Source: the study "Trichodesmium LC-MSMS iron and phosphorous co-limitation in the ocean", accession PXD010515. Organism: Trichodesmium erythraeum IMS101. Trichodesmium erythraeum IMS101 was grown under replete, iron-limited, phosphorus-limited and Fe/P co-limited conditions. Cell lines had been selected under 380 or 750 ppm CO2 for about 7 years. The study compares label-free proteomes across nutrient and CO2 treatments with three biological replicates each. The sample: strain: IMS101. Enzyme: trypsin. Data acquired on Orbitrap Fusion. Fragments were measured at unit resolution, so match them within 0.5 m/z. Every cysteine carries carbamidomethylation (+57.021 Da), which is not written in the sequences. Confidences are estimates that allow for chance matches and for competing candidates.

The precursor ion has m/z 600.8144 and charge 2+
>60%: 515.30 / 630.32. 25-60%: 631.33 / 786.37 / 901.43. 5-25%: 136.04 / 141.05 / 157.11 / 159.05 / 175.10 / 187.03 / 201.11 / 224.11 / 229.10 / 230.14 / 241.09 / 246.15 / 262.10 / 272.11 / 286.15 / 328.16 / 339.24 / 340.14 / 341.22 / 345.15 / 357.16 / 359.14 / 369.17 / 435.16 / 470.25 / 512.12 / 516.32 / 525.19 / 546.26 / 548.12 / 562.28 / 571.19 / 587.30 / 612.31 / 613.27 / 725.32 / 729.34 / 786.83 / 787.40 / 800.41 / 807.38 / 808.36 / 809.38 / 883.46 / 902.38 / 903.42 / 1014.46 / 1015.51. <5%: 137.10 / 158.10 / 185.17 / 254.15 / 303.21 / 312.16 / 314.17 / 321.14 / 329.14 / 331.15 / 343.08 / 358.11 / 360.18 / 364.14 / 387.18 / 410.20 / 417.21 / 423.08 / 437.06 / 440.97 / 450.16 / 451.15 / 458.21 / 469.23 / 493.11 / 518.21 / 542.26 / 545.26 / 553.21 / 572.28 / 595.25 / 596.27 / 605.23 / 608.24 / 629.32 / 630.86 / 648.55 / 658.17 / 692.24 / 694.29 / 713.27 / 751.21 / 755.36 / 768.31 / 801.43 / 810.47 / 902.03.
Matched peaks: y1 +R = 175.10, y2 +A = 246.15, y3 +V = 345.15, y4 +I = 458.21, y5 +G = 515.30, y6 +N(+0.98) = 630.32, y7 +V = 729.34, y8 +G = 786.37, y9 +D = 901.43, y10 +I = 1014.46, b2 +GE = 187.03, b6 = 571.19, y1-H2O = 157.11, y2-NH3 = 229.10, y3-NH3 = 328.16, y6-NH3 = 613.27, y9-H2O = 883.46, b6-H2O = 553.21, b8-H2O = 725.32, a2 = 159.05, a3 = 272.11, a4 = 387.18, y5 M+1 = 516.32, y10 M+1 = 1015.51
Rank 1: GEIDGVN(+0.98)GIVAR
Match confidence: 95%
PTMs: deamidation on N7
Formula: C50H85N15O19
Monoisotopic mass: 1199.6146 Da
Precursor mass error: -0.3 ppm
Share of listed intensity explained: 49%
Protein: OpcA protein (Tery_0685, Q118F2)
Residues: 67-78
Observed mass: 1199.614 Da